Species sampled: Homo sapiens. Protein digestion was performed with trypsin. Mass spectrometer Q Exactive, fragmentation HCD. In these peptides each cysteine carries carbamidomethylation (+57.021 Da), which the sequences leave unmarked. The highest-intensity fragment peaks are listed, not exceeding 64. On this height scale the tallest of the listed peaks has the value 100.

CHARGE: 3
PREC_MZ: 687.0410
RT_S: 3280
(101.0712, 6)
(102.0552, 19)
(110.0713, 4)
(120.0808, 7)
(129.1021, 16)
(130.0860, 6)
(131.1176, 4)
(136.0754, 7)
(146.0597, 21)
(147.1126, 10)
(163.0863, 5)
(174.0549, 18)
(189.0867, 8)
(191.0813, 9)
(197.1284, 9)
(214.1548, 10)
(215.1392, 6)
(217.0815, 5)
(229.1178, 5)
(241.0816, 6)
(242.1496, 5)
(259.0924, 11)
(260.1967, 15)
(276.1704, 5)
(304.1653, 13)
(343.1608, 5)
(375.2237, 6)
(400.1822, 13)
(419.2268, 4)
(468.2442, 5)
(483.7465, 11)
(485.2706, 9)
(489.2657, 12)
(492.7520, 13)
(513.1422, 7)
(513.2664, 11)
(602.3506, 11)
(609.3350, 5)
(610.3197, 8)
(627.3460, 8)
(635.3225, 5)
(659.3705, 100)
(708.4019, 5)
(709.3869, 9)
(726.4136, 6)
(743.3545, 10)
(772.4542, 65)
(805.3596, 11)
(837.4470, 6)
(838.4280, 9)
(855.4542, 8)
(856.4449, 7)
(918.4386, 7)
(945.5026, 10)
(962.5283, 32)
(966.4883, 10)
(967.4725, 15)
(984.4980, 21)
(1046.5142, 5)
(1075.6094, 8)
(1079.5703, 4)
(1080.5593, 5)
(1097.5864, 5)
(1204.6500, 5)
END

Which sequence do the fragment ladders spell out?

The neutral mass is 2058.101 Da for the 3+ precursor at m/z 687.0410.

y series, C-terminal residue first, counted from water plus a proton (19.018):
y1 147.1126: +128.0948 = K
y2 260.1967: +113.0841 = L/I
y3 375.2237: +115.0270 = D
y4 489.2657: +114.0420 = N
y5 602.3506: +113.0849 = L/I
y6 659.3705: +57.0199 = G
y7 772.4542: +113.0837 = L/I
y8 962.5283: +190.0741 = W(+3.99)
y9 1075.6094: +113.0811 = L/I
y10 1204.6500: +129.0406 = E
How far from the last y ion to MH+? 854.46 = a stretch of undetermined residues

b ladder, starting at 1.007 for a proton, read from the N-terminus:
b2 242.1496: +241.1423 = maybe L/I + Q; order not shown
b? 627.3460: +385.1964 = a stretch of undetermined residues
b? 726.4136: +99.0676 = V
b? 855.4542: +129.0406 = E
b? 984.4980: +129.0438 = E
b? 1097.5864: +113.0884 = L/I

The steps fix <gap 241.1423><gap 385.1964>VEELW[Trp->Kynurenin]LGLNDLK, where a mass stands for residues that they leave open. Read L as L or I.

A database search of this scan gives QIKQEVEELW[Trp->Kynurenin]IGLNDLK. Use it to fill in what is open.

241.1423 = QI (calculated 241.143)
385.1964 = KQE (calculated 385.196)
The whole peptide comes to 2058.100 Da, against 2058.101 measured.

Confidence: 90%
Interpreted peaks:
101.0712,a1
102.0552,imm(E)
129.1021,y1-H2O
130.0860,y1-NH3
147.1126,y1
214.1548,a2
229.1178,int(EV)
241.0816,int(EE-H2O)
242.1496,b2
259.0924,int(EE)
260.1967,y2
276.1704,int(LW[Trp->Kynurenin]-CO)
304.1653,int(LW[Trp->Kynurenin])
343.1608,int(LND)
375.2237,y3
400.1822,int(GLND)
419.2268,b7-H2O^2
483.7465,b8-H2O^2
485.2706,int(KQEV)
489.2657,y4
492.7520,b8^2
602.3506,y5
609.3350,b5-H2O
610.3197,b5-NH3
627.3460,b5
635.3225,b10-H2O^2
659.3705,y6
708.4019,b6-H2O
709.3869,b6-NH3
726.4136,b6
772.4542,y7
837.4470,b7-H2O
838.4280,b7-NH3
855.4542,b7
945.5026,y8-NH3
962.5283,y8
966.4883,b8-H2O
967.4725,b8-NH3
984.4980,b8
1075.6094,y9
1079.5703,b9-H2O
1080.5593,b9-NH3
1097.5864,b9
1204.6500,y10